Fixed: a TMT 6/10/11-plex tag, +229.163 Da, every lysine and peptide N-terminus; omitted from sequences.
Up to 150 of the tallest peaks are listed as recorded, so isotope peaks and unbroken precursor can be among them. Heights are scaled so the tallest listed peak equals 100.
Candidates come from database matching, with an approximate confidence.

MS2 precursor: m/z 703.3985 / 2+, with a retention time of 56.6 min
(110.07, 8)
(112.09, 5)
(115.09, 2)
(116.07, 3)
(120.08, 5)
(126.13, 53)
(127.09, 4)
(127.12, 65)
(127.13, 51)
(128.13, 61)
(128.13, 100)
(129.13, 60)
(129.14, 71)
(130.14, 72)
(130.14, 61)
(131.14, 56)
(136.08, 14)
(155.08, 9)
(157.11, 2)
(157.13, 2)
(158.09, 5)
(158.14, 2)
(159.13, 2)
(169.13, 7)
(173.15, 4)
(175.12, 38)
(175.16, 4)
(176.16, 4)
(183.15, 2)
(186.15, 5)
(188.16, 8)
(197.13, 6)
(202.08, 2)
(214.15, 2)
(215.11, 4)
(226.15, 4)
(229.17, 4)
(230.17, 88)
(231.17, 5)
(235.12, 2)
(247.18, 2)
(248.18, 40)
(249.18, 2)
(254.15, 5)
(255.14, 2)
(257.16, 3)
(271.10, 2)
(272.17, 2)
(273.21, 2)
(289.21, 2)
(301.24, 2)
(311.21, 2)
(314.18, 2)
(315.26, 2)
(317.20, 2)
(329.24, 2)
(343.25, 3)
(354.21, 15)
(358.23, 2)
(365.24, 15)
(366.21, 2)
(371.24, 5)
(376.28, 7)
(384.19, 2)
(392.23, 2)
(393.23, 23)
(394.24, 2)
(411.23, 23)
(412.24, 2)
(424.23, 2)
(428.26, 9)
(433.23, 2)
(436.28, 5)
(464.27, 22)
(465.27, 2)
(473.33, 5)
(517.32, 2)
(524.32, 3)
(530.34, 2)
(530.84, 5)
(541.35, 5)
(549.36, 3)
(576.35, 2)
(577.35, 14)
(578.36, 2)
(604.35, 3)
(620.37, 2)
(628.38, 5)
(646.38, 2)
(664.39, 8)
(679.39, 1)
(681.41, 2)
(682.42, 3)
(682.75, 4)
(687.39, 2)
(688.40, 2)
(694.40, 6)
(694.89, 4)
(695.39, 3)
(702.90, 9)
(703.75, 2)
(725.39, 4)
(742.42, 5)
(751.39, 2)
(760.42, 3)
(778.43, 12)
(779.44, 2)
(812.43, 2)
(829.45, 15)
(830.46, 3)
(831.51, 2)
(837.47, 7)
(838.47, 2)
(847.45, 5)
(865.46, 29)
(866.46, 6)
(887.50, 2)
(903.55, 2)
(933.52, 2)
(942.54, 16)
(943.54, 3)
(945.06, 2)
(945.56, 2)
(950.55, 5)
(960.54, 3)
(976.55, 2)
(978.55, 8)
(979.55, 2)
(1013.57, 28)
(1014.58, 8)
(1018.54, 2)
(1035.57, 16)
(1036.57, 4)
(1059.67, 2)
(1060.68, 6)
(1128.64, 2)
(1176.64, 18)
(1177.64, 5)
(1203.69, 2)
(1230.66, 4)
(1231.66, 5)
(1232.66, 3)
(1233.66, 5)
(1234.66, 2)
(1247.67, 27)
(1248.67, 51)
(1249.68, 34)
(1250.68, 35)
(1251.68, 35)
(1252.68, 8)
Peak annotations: Imm-R-NH3 (112.09), tag reporter (126.13), int. GP-CO (127.09), tag reporter (127.12), tag reporter (127.13), tag reporter (128.13), tag reporter (128.13), tag reporter (129.13), tag reporter (129.14), tag reporter (130.14), tag reporter (130.14), tag reporter (131.14), Imm-Y (136.08), int. GP (155.08), y1-H2O (157.11), y1-NH3 (158.09), int. PV-CO (169.13), y1 (175.12), int. PV (197.13), int. SN (202.08), intact tag (230.17), intact tag M+1 (231.17), int. GPV (254.15), y2-NH3 (257.16), y3-NH3 (354.21), a1 (365.24), y3 (371.24), b1 (393.23), b1 M+1 (394.24), y4-NH3 (411.23), y4-NH3 M+1 (412.24), y4 (428.26), a2 (436.28), b2 (464.27), b2 M+1 (465.27), y5-NH3 (524.32), y5 (541.35), a3 (549.36), b3 (577.35), b3 M+1 (578.36), y6 (628.38), b4-H2O (646.38), b4 (664.39), precursor-H2O²⁺ (694.40), y7-NH3 (725.39), y7 (742.42), b5-H2O (760.42), b5 (778.43), b5 M+1 (779.44), y8-NH3 (812.43), y8 (829.45), y8 M+1 (830.46), a6 (837.47), a6 M+1 (838.47), b6-H2O (847.45), b6 (865.46), b6 M+1 (866.46), y9 (942.54), y9 M+1 (943.54), a7 (950.55), b7-H2O (960.54), b7 (978.55), b7 M+1 (979.55), y10 (1013.57), y10 M+1 (1014.58), b8-NH3 (1018.54), b8 (1035.57), b8 M+1 (1036.57)
Sequence: YALSNSIGPVR - confident
Monoisotopic mass: 1404.7928 Da | Error: -7.4 ppm | Backbone bonds with an ion: 9 of 10 | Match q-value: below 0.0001 | Source protein: Nidogen-1 (NID1, F6XH19) | Taxon: Equus caballus | Neutral mass: 1404.782 Da | Stretches of unproven order: P9-V10

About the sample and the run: Sample: Equus caballus. Sample conditions: strain: Warmblood; material: gluteus medius muscle; mixed groups: myofibrillar myopathy and control horses in one TMT10 set; extract: RIPA buffer protein extract, tryptic peptides. Digestion was done with trypsin. Data acquired on Q Exactive HF.